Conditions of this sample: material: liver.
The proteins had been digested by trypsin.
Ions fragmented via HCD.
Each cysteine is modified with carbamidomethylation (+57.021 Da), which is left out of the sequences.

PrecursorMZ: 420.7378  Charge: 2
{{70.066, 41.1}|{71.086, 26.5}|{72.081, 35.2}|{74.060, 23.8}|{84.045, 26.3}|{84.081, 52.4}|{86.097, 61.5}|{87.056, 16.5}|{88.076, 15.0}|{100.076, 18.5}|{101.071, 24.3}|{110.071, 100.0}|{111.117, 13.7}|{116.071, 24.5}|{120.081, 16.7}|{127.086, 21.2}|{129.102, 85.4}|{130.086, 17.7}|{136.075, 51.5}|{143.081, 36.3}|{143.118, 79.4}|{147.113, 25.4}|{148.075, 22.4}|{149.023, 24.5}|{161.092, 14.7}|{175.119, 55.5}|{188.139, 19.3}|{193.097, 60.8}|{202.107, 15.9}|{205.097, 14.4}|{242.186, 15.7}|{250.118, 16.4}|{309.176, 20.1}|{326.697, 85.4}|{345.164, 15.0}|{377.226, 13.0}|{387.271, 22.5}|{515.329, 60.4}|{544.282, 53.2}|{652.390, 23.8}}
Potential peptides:
* STHQLVR | confident, 98%
PTMs: none; Molecular formula: C35H61N13O11; Matched intensity: 40%; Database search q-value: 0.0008; Observed mass: 839.461 Da
Peak labels: 175.12 [y1 +R] | 387.27 [y3 +LV] | 515.33 [y4 +Q] | 652.39 [y5 +H] | 326.70 [y5(2+)] | 377.23 [y6(2+) +T] | 161.09 [a2] | 72.08 [Imm-V] | 74.06 [Imm-T] | 84.05 [Imm-Q-NH3] | 86.10 [Imm-L/I] | 101.07 [Imm-Q] | 110.07 [Imm-H]